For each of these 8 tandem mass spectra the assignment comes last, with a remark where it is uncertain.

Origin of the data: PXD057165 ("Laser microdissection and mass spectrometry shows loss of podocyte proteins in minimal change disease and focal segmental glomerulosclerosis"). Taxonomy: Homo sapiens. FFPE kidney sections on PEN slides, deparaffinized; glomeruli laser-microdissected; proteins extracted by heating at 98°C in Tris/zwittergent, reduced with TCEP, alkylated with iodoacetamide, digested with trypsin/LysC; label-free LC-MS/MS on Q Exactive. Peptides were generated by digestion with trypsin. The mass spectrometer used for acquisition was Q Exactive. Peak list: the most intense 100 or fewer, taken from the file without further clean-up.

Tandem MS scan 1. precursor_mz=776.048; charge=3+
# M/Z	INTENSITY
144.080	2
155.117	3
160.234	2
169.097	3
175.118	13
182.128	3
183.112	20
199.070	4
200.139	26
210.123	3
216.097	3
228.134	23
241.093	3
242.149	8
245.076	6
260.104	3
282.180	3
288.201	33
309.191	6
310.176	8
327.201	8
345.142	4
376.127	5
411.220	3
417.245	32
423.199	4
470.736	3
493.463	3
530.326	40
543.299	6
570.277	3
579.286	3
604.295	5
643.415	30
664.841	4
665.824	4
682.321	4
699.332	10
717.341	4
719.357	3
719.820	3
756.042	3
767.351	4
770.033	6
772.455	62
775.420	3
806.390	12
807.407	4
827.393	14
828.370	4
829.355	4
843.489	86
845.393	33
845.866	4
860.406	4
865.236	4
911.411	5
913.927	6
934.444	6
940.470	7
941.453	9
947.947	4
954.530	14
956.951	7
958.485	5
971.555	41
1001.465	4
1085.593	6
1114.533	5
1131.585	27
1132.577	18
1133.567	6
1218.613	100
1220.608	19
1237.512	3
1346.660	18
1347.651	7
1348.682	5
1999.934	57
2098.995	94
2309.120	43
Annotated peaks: none
Assignment: no peptide assigned

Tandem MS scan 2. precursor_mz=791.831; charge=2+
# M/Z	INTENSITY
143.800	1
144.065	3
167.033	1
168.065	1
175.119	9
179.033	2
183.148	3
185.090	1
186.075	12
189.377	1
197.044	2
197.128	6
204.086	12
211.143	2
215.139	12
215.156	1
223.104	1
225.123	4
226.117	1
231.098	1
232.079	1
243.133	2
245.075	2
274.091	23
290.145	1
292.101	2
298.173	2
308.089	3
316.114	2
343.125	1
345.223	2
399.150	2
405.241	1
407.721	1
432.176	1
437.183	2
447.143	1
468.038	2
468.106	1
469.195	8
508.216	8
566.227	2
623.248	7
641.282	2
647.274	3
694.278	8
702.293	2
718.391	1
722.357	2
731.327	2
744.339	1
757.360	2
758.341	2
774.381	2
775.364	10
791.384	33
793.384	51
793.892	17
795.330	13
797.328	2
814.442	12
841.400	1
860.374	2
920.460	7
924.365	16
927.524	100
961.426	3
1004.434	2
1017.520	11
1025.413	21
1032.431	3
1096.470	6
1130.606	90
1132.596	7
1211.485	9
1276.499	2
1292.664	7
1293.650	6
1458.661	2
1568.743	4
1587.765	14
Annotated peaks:
175.119,y1
215.139,a2
225.123,b2-H2O
243.133,b2
290.145,y2
316.114,int EDA
437.183,y3
469.195,b4-H2O
508.216,y4
623.248,y5
641.282,b6-H2O
694.278,y6
731.327,y7-CH4SO
795.330,y7
860.374,y8-CH4SO
924.365,y8
961.426,y9-CH4SO
1025.413,y9
1096.470,y10
1211.485,y11
Assignment: ELEDATETADAM(ox)N(deam)R
P(correct): 99%

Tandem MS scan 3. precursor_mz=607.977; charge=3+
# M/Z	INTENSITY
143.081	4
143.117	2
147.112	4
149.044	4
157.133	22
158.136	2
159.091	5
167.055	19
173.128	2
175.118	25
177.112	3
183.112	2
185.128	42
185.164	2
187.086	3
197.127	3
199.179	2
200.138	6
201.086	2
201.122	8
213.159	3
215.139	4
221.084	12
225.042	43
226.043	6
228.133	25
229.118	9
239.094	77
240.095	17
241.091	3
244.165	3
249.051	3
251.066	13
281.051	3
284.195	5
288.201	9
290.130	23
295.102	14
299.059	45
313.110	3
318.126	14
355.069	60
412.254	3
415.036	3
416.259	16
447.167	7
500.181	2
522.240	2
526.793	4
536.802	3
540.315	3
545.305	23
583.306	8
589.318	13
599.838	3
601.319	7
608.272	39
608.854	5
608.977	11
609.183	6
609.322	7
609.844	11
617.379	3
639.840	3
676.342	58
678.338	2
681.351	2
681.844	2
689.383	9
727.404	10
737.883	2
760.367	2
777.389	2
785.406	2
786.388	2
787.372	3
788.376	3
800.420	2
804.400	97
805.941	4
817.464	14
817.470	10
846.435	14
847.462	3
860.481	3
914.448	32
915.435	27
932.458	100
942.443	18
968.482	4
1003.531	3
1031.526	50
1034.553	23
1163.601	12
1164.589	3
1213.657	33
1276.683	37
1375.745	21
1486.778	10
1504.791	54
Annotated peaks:
159.091,imm(W)
175.118,y1
290.130,a2
318.126,b2
447.167,b3
617.379,y5
760.367,b13^2
1034.553,y9
1163.601,y10
1276.683,y11
1375.745,y12
1486.778,y13-H2O
1504.791,y13
Assignment: MWEVLESTTQTK(me)AQR
P(correct): 85%

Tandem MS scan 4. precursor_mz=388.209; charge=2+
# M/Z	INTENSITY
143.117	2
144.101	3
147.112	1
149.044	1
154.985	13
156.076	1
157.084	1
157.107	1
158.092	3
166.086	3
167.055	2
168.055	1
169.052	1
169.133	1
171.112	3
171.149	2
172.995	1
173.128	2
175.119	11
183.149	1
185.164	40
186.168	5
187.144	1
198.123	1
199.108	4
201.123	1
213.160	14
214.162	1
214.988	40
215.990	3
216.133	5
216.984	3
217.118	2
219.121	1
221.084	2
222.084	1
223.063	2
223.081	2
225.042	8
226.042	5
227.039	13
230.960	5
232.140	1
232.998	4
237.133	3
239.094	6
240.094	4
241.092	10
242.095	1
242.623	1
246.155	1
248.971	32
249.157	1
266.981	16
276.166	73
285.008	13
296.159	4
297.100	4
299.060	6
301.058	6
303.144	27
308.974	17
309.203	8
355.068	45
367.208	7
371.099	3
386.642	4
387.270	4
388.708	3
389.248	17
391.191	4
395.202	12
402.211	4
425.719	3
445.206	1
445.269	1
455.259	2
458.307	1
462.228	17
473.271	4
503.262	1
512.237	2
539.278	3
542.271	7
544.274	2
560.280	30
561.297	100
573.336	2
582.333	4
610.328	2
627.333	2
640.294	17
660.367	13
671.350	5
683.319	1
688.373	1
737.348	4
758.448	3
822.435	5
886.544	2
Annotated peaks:
166.086,y1
198.123,b2-H2O
199.108,b2-NH3
216.133,b2
303.144,y2
402.211,y3
455.259,b5-H2O
473.271,b5
503.262,y4
542.271,y5-H2O
560.280,y5
582.333,a6
610.328,b6
671.350,y6-NH3
688.373,y6
Assignment: SKGTVHF
P(correct): 25%

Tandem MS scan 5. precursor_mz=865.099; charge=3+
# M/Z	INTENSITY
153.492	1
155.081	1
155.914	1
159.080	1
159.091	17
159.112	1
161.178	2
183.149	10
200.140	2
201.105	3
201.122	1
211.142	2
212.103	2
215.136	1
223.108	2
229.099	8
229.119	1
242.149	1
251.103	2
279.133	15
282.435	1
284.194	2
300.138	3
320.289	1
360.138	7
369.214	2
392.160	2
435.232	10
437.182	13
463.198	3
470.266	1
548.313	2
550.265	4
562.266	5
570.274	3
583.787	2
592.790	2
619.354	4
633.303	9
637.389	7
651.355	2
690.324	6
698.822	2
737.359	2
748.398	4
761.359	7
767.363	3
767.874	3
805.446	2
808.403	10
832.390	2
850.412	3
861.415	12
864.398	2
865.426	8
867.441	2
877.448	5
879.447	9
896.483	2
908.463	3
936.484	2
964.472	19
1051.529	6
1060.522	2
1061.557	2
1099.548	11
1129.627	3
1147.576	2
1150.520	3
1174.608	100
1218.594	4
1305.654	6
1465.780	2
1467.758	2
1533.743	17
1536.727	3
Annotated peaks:
159.091,imm(W)
183.149,int PL-CO
201.105,int PM-CO
201.122,int LS
211.142,int PL
223.108,a2
229.099,int PM
251.103,b2
279.133,y2
360.138,int PMM
435.232,y3
437.182,b3
548.313,y4
550.265,b4
570.274,int PLPMM
619.354,y5
690.324,b6-H2O
748.398,y6
761.359,b7-H2O
832.390,b8-H2O
850.412,b8
877.448,y7
964.472,y8
1060.522,y9-NH3
1174.608,y10
1305.654,y11
1533.743,y13
Assignment: SYWLASAAPLPMMPLSEEAIRPY
P(correct): 99%

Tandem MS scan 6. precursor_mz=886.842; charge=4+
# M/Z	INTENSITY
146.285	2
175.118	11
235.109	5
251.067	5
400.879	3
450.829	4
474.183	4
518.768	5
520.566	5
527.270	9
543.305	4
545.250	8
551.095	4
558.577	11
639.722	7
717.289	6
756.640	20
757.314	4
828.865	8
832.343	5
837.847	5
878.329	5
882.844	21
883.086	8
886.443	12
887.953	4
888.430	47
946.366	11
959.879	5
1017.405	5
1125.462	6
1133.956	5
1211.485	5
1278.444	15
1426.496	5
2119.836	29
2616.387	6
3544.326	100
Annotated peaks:
175.118,y1
527.270,y8^2
545.250,b4
558.577,y13^3
639.722,b11^2
946.366,b8
1133.956,y18^2
1278.444,b11
2119.836,y17
3544.326,precursor
Assignment: LRC(cam)N(deam)GDNDC(cam)GDFSDEDDC(cam)ESEPRPPC(cam)RDR
P(correct): 90%

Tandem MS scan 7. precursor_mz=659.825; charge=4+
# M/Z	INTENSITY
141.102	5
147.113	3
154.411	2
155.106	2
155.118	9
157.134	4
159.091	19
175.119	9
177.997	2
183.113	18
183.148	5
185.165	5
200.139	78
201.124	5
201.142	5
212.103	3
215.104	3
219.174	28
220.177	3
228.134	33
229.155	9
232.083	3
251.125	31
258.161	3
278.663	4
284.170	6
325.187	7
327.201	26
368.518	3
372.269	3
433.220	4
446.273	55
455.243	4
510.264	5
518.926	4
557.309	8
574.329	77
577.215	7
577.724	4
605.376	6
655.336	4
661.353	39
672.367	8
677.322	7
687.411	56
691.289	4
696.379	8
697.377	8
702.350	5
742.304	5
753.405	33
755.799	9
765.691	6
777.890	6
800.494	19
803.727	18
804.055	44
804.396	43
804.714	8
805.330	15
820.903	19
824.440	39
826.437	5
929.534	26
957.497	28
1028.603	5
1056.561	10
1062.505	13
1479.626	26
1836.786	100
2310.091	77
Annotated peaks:
159.091,imm(W)
175.119,y1
200.139,a2
201.142,a2 iso1
228.134,b2
258.161,y2-H2O
278.663,y5-H2O^2
327.201,b3
446.273,y4
557.309,y5-NH3
574.329,y5
687.411,y6
800.494,y7
803.727,y21^3
804.055,y21^3 iso1
804.396,y21^3 iso2
929.534,y8
1028.603,y9
1062.505,y19^2
1479.626,b13
1836.786,b16
2310.091,y20
Assignment: NLVWNAGALHYSDEVEIIQGLTR + a calcium ion in place of two protons (+37.947 Da) (site open)
P(correct): 90%

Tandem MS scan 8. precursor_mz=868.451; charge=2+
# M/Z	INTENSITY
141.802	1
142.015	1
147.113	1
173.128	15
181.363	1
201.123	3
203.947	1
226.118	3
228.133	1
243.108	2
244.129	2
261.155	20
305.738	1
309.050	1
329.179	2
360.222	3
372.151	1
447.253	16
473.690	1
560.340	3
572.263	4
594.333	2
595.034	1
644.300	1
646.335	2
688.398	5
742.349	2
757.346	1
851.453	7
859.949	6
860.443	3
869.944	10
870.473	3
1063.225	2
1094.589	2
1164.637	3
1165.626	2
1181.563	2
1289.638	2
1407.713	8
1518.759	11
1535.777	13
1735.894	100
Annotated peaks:
147.113,y1
173.128,a2
201.123,b2
228.133,int VQ
243.108,int QN
244.129,y2-NH3
261.155,y2
329.179,b3
360.222,y3
372.151,int QNE
447.253,y4
560.340,y5
572.263,b5
688.398,y6
757.346,b7
851.453,y7
859.949,precursor-NH3^2
860.443,precursor-NH3^2 iso1
1164.637,y10
1289.638,b11
1407.713,y12
1518.759,y13-NH3
1535.777,y13
1735.894,precursor
Assignment: TVQNEANKYQISVNK
P(correct): 99%